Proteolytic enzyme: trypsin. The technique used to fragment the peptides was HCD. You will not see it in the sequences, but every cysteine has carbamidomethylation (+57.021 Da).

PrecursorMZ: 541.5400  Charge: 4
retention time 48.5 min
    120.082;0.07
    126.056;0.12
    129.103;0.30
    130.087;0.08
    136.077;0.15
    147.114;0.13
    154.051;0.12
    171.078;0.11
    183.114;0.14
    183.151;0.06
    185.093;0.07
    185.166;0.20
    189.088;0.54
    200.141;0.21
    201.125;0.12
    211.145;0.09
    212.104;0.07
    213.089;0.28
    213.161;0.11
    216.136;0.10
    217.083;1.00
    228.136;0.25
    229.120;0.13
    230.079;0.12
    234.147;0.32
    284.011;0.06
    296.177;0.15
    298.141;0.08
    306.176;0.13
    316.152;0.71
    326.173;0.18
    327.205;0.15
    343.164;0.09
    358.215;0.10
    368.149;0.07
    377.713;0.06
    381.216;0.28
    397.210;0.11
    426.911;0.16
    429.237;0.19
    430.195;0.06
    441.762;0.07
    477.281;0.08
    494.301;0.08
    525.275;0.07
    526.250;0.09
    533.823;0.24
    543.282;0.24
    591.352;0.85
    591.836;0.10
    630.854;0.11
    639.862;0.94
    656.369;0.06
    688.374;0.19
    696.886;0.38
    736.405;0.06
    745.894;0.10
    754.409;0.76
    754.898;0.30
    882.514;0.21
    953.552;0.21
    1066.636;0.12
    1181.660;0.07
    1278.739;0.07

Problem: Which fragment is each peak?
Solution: y1 +K (147.114), y2 +S (234.147), y3 +F (381.216), y4 +L (494.301), y5 +P (591.352), y5^2+ (296.177), y6^2+ +Y (377.713), y7 +K (882.514), y7^2+ (441.762), y8 +A (953.552), y8^2+ (477.281), y9 +L (1066.636), y9^2+ (533.823), y10 +D (1181.660), y11^2+ +P (639.862), y11^3+ (426.911), y12^2+ +N (696.886), b2 +SE (217.083), b3 +V (316.152), b4 +L (429.237), b5 +N (543.282), b6 +I (656.369), y1-H2O (129.103), y1-NH3 (130.087), y2-H2O (216.136), y6-H2O (736.405), y11-H2O^2+ (630.854), y12-NH3^2+ (688.374), b3-H2O (298.141), b5-H2O (525.275), b5-NH3 (526.250), a2 (189.088), internal-PL-CO (183.151), internal-PD-CO (185.093), internal-VL-CO (185.166), internal-AK (200.141), internal-EV-CO (201.125), internal-PL (211.145), internal-NP (212.104), internal-PD (213.089), internal-VL (213.161), internal-LN (228.136), internal-EV (229.120), internal-DN (230.079), internal-PDL (326.173), internal-VLN (327.205), internal-NID (343.164), internal-PLF (358.215), internal-PDLA (397.210), imm(F) (120.082), imm(Y) (136.077)

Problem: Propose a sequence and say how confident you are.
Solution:
- SEVLNIDNPDLAKYPLFSK | confident

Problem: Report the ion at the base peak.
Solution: The ion b2 gives the peak at m/z 217.083; it corresponds to the first 2 residues (SE), charge 1+.

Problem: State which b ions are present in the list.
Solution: b2, b3, b4, b5 and b6.

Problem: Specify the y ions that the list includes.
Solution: y1, y2, y3, y4, y5, y6, y7, y8, y9, y10, y11 and y12.